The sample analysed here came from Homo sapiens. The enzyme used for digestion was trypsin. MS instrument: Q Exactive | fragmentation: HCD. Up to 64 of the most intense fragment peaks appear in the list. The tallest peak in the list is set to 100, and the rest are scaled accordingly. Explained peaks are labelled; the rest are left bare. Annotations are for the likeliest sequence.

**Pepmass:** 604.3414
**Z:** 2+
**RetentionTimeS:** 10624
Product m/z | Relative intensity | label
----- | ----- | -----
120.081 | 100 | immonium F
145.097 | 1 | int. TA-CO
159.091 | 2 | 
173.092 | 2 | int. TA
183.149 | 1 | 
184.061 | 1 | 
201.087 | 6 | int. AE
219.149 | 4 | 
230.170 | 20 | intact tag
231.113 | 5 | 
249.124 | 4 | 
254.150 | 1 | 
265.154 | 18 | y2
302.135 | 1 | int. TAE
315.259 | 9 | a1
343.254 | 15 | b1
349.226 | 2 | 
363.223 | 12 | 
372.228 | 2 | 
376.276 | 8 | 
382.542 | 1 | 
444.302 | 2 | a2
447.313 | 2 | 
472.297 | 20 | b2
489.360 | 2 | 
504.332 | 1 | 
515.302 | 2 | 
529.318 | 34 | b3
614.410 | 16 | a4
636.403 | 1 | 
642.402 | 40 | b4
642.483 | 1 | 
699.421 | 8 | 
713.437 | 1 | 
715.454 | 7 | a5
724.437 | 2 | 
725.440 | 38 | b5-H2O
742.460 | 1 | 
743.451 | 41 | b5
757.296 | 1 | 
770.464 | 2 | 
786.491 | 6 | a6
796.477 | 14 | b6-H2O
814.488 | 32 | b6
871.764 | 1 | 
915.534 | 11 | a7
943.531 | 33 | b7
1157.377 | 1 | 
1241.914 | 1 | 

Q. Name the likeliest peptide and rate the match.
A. (+229.16)-IEGLTAEFV (99%)

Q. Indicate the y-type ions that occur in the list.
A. y2.

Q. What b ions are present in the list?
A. b1, b2, b3, b4, b5, b6 and b7.

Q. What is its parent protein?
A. Acidic leucine-rich nuclear phosphoprotein 32 family member B (ANP32B, Q92688), residues 34 to 42.

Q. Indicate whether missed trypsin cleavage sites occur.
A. It has none.